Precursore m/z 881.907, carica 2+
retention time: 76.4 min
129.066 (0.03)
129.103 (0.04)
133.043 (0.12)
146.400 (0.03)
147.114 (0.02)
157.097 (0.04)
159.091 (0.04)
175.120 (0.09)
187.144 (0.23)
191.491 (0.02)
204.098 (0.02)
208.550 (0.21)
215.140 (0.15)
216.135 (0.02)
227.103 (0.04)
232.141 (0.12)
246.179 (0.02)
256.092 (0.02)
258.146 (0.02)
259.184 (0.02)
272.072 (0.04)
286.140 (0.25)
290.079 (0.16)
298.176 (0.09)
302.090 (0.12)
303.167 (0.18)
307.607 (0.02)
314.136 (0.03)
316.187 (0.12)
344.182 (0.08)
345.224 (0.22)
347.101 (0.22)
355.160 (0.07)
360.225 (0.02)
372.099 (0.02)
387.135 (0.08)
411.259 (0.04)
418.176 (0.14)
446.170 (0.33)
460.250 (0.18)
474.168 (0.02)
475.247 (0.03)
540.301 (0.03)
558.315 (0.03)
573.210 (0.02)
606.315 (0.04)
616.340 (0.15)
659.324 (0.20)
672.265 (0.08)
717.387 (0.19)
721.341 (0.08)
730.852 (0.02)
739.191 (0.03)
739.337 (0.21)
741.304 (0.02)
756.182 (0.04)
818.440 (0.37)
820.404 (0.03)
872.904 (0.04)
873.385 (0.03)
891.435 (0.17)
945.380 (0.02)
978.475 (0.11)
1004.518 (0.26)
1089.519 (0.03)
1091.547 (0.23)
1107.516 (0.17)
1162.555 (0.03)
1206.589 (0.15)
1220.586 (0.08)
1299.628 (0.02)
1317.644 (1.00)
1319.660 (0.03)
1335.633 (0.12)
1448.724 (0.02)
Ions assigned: {"175.120": "y1 +R", "232.141": "y2 +G", "345.224": "y3 +L", "460.250": "y4 +D", "616.340": "y6 +GV", "717.387": "y7 +T", "818.440": "y8 +T", "1004.518": "y9 +W", "1091.547": "y10 +S", "1220.586": "y11 +E", "1317.644": "y12 +P", "659.324": "y12++", "739.337": "y13++ +C(+57.02)", "157.097": "b2 +VG", "286.140": "b3 +E", "446.170": "b4 +C(+57.02)", "672.265": "b6 +PE", "945.380": "b8 +SW", "1299.628": "y12-H2O", "129.103": "a2", "258.146": "a3", "418.176": "a4", "872.904": "prec-H2O++", "873.385": "prec-NH3++", "227.103": "int(PE)", "272.072": "int(EC(+57.02)-H2O)", "290.079": "int(EC(+57.02))", "314.136": "int(PES)", "347.101": "int(GEC(+57.02))", "387.135": "int(EC(+57.02)P)", "474.168": "int(C(+57.02)PES)", "133.043": "immonium C(cam)", "159.091": "immonium W"}
Call: VGEC(+57.02)PESWTTGVDLGR
Chance of being right: 99%
Mods: carbamidomethylation on C4

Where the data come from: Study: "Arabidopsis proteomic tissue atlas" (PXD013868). The sample comes from Arabidopsis thaliana. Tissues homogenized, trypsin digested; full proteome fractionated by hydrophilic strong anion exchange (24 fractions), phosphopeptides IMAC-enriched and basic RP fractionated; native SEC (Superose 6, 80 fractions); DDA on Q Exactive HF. Sample details: strain: Columbia-0; genotype: wild type. Digest: trypsin. Spectra were acquired by HCD fragmentation; the instrument was Q Exactive HF.